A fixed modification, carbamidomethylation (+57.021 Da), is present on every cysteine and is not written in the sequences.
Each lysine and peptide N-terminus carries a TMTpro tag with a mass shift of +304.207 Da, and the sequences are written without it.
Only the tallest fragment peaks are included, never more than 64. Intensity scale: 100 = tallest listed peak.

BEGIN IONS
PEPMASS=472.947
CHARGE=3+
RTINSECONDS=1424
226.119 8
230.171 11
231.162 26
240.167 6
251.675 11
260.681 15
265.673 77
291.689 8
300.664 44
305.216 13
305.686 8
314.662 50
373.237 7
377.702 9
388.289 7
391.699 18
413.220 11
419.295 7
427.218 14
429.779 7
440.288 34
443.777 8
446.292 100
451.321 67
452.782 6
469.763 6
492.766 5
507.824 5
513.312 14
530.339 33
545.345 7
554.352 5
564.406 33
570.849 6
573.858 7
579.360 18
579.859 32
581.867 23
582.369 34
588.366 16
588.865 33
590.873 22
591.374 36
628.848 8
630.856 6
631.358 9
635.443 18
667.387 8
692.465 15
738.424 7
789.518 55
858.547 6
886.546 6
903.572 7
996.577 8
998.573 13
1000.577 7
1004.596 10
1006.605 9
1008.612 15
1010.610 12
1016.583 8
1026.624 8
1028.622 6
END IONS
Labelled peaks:
| m/z | ion |
|---|---|
| 451.32 | y(1) |
| 564.41 | y(2) |
| 635.44 | y(3) |
| 692.47 | y(4) |
| 789.52 | y(5) |
| 231.16 | b(1)++ |
| 314.66 | b(2)++ |
| 391.70 | b(4)++ |
| 427.22 | b(5)++ |
| 858.55 | y(6)-H3PO4 |
| 530.34 | b(2)-H3PO4 |
| 265.67 | b(2)-H3PO4++ |
| 440.29 | parent-H3PO4+++ |
| 226.12 | PGA internal |
| 305.22 | intact tag |
Rank 1: RS[Phospho]PGAIK
How sure: very strong
Alternatives: n/a
Theoretical neutral mass: 1415.8147 Da | Cleavages seen: 6 of 6 | From protein: SH3-containing GRB2-like protein 3-interacting protein 1 (Sgip1, Q8VD37) | Position in protein: 159-165

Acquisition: The sample originates from Mus musculus. Conditions of this sample: strain: C57BL/6J; material: substantia nigra; extract: phosphopeptide enrichment (Fe-NTA); method: TMTpro multiplex, Orbitrap LC-MS/MS; mixed conditions: alpha-synuclein monomer or preformed fibril injection, normoxia (21% oxygen) or hypoxia (11% oxygen). Digestion of the proteins employed trypsin. Fragmentation | HCD.